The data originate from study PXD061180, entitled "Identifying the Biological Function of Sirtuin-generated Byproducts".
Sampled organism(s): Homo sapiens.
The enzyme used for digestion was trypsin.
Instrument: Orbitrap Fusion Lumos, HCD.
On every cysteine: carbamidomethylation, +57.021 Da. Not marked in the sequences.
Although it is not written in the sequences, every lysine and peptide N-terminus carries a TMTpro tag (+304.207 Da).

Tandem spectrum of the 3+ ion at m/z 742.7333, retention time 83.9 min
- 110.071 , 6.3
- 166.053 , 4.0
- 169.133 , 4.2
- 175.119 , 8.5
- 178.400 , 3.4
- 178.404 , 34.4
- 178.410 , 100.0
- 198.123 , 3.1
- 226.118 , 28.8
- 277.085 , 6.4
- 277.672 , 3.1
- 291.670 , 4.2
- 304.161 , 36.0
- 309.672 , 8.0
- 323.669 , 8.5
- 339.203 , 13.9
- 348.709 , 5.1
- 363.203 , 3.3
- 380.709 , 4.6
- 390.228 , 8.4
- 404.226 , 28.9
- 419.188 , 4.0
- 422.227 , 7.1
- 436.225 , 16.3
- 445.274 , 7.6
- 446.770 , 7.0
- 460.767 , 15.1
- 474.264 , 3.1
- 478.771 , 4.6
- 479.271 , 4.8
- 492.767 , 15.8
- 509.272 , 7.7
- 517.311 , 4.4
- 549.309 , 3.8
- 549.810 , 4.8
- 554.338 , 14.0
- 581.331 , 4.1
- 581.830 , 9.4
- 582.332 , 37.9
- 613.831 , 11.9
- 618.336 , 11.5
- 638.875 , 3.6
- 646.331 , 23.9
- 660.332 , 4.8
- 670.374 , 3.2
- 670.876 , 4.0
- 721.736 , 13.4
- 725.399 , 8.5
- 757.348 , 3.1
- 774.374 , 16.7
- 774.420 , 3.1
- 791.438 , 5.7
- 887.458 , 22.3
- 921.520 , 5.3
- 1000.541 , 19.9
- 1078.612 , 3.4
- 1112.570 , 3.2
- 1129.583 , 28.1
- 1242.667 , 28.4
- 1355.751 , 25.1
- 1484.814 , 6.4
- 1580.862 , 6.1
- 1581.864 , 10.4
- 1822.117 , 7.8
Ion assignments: 175.119 = y1, 304.161 = y2, 419.188 = y3, 660.332 = y5, 774.374 = y6, 887.458 = y7, 1000.541 = y8, 1129.583 = y9, 1242.667 = y10, 1355.751 = y11, 1580.862 = y13, 509.272 = b2, 646.331 = b3, 323.669 = b3 2+, 436.225 = b5 2+, 492.767 = b6 2+, 549.309 = b7 2+, 613.831 = b8 2+, 670.374 = b9 2+, 757.348 = y6-NH3, 445.274 = b2-CH4SO, 582.332 = b3-CH4SO, 618.336 = a3, 198.123 = internal PQ-CO, 226.118 = internal PQ, 339.203 = internal PQL, 581.331 = internal PQLLE, 110.071 = immonium H, 549.810 = b7 2+ isotope, 670.876 = b9 2+ isotope, 1581.864 = y13 isotope
Proposed sequence: GM(ox)HPQLLELLNQLDER
Estimated probability: 99%
Next best: none
Modifications: oxidation on M2 | Elemental formula: C90[13C]7H161N25[15N]2O30S | Theoretical neutral mass: 2225.1799 Da | Error: -0.8 ppm | Source protein: Hepatocyte growth factor-regulated tyrosine kinase substrate (HGS, O14964) | Organism: Homo sapiens | Measured neutral mass: 2225.178 Da | Peptide ends: one end was not made by the enzyme